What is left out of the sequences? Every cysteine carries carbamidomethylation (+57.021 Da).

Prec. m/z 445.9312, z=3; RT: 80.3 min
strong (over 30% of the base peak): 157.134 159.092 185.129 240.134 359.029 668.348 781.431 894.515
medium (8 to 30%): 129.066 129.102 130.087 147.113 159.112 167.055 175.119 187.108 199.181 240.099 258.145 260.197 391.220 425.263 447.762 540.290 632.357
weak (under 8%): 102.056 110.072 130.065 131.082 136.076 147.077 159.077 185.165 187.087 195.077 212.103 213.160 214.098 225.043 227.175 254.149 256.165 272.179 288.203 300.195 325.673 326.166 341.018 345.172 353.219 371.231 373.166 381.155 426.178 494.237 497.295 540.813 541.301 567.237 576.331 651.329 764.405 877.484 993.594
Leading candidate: ALASVLLQDHIR (confidence 99%)
Molecular formula: C59H102N18O17
Theoretical neutral mass: 1334.7670 Da
Error: +3.5 ppm
Intensity explained: 64%
Species: Mus musculus
Residues the ladder does not order: A1-L2
Peak assignments:
imm(H) 110.072
internal AS-CO 131.082
a2 157.134
internal AS 159.077
internal SV-CO 159.112
y1 175.119
b2 185.129
internal VL-CO 185.165
internal SV 187.108
internal LL-CO 199.181
internal VL 213.160
internal LL 227.175
internal ASV-H2O 240.134
b3 256.165
internal ASV 258.145
y2 288.203
y5-H2O 2+ 325.673
y5-NH3 2+ 326.166
internal LASV 371.231
internal QDH 381.155
y6 2+ 391.220
y3 425.263
y7 2+ 447.762
internal LQDH 494.237
y8 2+ 497.295
y4 540.290
y9 2+ 540.813
y10 2+ 576.331
y5 668.348
y6-NH3 764.405
y6 781.431
y7-NH3 877.484
y7 894.515
y8 993.594

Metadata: The sample comes from Mus musculus. The sample: strain: RENCA; tumor type: renal cancer; extract: membrane-enriched fraction. Protein cleavage by trypsin. Tandem mass spectra were obtained on Q Exactive by means of HCD fragmentation.